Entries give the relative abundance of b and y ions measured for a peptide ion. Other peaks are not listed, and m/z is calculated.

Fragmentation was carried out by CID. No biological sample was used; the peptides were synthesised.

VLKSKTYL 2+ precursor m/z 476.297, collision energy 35
```
213.160 ... 17 b2
295.165 ... 9 y2
306.174 ... 1 y5++
329.218 ... 2 b6++
341.255 ... 4 b3
370.221 ... 72 y6++
396.213 ... 11 y3
410.750 ... 73 b7++
426.763 ... 30 y7++
428.287 ... 5 b4
524.308 ... 7 y4
556.382 ... 8 b5
611.340 ... 54 y5
657.429 ... 8 b6
739.435 ... 100 y6
820.493 ... 5 b7
852.519 ... 6 y7
```

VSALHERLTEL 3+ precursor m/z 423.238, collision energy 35
```
132.102 ... 4 y1
187.108 ... 7 b2
254.648 ... 1 b5++
258.145 ... 1 b3
261.145 ... 1 y2
319.169 ... 1 b6++
362.192 ... 1 y3
371.229 ... 1 b4
380.714 ... 1 y6++
397.219 ... 1 b7++
449.243 ... 4 y7++
453.761 ... 2 b8++
504.285 ... 7 b9++
505.785 ... 5 y8++
508.288 ... 1 b5
541.304 ... 72 y9++
568.807 ... 83 b10++
584.820 ... 100 y10++
631.377 ... 1 y5
637.330 ... 1 b6
760.420 ... 1 y6
793.432 ... 1 b7
897.479 ... 1 y7
906.516 ... 1 b8
1007.563 ... 1 b9
```

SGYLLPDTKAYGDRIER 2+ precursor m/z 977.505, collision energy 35
```
304.162 ... 1 y2
308.124 ... 7 b3
417.246 ... 10 y3
421.208 ... 8 b4
488.261 ... 1 b9++
490.251 ... 2 y8++
534.292 ... 11 b5
554.299 ... 1 y9++
573.347 ... 26 y4
604.823 ... 100 y10++
605.311 ... 100 b11++
631.345 ... 1 b6
662.336 ... 1 y11++
688.374 ... 1 y5
691.335 ... 1 b13++
710.863 ... 26 y12++
745.395 ... 2 y6
746.372 ... 3 b7
767.405 ... 9 y13++
769.386 ... 1 b14++
823.947 ... 7 y14++
825.928 ... 1 b15++
847.420 ... 1 b8
890.449 ... 6 b16++
905.478 ... 7 y15++
908.458 ... 3 y7
933.989 ... 2 y16++
979.496 ... 1 y8
1046.552 ... 3 b10
1107.591 ... 1 y9
1208.638 ... 21 y10
1209.615 ... 11 b11
1266.636 ... 1 b12
1323.665 ... 1 y11
1381.663 ... 23 b13
1420.718 ... 10 y12
1533.802 ... 1 y13
1537.765 ... 2 b14
1646.886 ... 1 y14
1650.849 ... 1 b15
1779.891 ... 19 b16
```

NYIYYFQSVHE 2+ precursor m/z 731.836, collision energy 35
```
278.114 ... 19 b2
285.119 ... 12 y2
300.143 ... 1 y5++
384.188 ... 3 y3
391.198 ... 59 b3
455.209 ... 1 y7++
471.220 ... 30 y4
536.740 ... 1 y8++
554.261 ... 15 b4
593.282 ... 3 y9++
599.278 ... 16 y5
658.309 ... 6 b10++
674.814 ... 3 y10++
717.324 ... 14 b5
746.347 ... 31 y6
864.393 ... 9 b6
909.410 ... 47 y7
992.451 ... 17 b7
1072.473 ... 100 y8
1079.483 ... 3 b8
1178.552 ... 4 b9
1185.557 ... 41 y9
1315.611 ... 1 b10
1348.621 ... 1 y10
```

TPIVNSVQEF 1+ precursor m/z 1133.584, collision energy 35
```
411.260 ... 7 b4
423.187 ... 8 y3
522.256 ... 4 y4
525.303 ... 17 b5
609.288 ... 2 y5
612.335 ... 16 b6
711.404 ... 35 b7
723.331 ... 16 y6
822.399 ... 38 y7
839.462 ... 44 b8
935.483 ... 3 y8
968.505 ... 100 b9
1032.536 ... 3 y9
```

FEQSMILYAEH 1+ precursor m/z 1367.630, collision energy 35
```
405.177 ... 11 b3
519.220 ... 96 y4
623.249 ... 8 b5
632.304 ... 100 y5
736.333 ... 35 b6
745.388 ... 56 y6
849.417 ... 34 b7
876.428 ... 27 y7
963.460 ... 12 y8
1012.481 ... 35 b8
1083.518 ... 51 b9
1091.519 ... 21 y9
1212.561 ... 24 b10
```

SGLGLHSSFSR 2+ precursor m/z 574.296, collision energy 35
```
175.119 ... 1 y1
258.145 ... 1 b3
262.151 ... 2 y2
283.158 ... 1 b6++
292.145 ... 1 y5++
315.166 ... 6 b4
360.675 ... 10 y6++
370.190 ... 1 b8++
409.219 ... 3 y3
417.217 ... 3 y7++
428.250 ... 8 b5
443.725 ... 1 b9++
445.728 ... 16 y8++
487.241 ... 1 b10++
496.251 ... 10 y4
502.270 ... 18 y9++
530.780 ... 4 y10++
565.309 ... 100 b6
583.283 ... 31 y5
652.341 ... 5 b7
720.342 ... 57 y6
739.373 ... 2 b8
833.426 ... 9 y7
886.442 ... 2 b9
890.448 ... 12 y8
973.474 ... 1 b10
1003.532 ... 1 y9
1060.553 ... 1 y10
```

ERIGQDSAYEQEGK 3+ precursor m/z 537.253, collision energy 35
```
167.092 ... 1 y3++
200.121 ... 1 b3++
204.134 ... 7 y2
231.121 ... 1 y4++
286.151 ... 3 b2
295.643 ... 2 y5++
333.177 ... 10 y3
350.175 ... 2 b6++
377.174 ... 70 y6++
393.691 ... 21 b7++
399.235 ... 2 b3
412.693 ... 19 y7++
429.209 ... 51 b8++
456.209 ... 9 y8++
456.257 ... 9 b4
461.235 ... 20 y4
510.741 ... 31 b9++
513.722 ... 5 y9++
575.262 ... 17 b10++
584.315 ... 5 b5
590.278 ... 56 y5
639.291 ... 8 b11++
662.804 ... 4 y12++
699.342 ... 7 b6
703.813 ... 16 b12++
732.323 ... 5 b13++
740.855 ... 1 y13++
753.341 ... 100 y6
786.374 ... 9 b7
824.378 ... 23 y7
857.411 ... 28 b8
911.411 ... 4 y8
1020.474 ... 1 b9
1026.438 ... 1 y9
1149.517 ... 1 b10
```

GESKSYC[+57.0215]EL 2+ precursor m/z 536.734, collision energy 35
```
187.071 ... 25 b2
261.145 ... 20 y2
274.103 ... 6 b3
326.650 ... 1 b6++
400.186 ... 1 y6++
402.198 ... 16 b4
406.666 ... 6 b7++
421.175 ... 44 y3
443.702 ... 4 y7++
471.187 ... 100 b8++
489.230 ... 8 b5
508.224 ... 12 y8++
584.238 ... 10 y4
652.294 ... 45 b6
671.271 ... 15 y5
799.365 ... 11 y6
812.324 ... 71 b7
886.398 ... 78 y7
941.367 ... 75 b8
```

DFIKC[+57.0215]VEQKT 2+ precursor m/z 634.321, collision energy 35
```
248.160 ... 10 y2
263.103 ... 22 b2
376.187 ... 24 b3
376.219 ... 24 y3
382.194 ... 1 b6++
446.715 ... 8 b7++
446.731 ... 8 y7++
503.273 ... 28 y8++
504.282 ... 7 b4
505.262 ... 12 y4
510.745 ... 4 b8++
574.792 ... 39 b9++
576.808 ... 53 y9++
604.330 ... 27 y5
664.312 ... 10 b5
763.381 ... 36 b6
764.361 ... 59 y6
892.423 ... 100 b7
892.456 ... 100 y7
1005.540 ... 8 y8
1020.482 ... 61 b8
1148.577 ... 4 b9
1152.608 ... 1 y9
```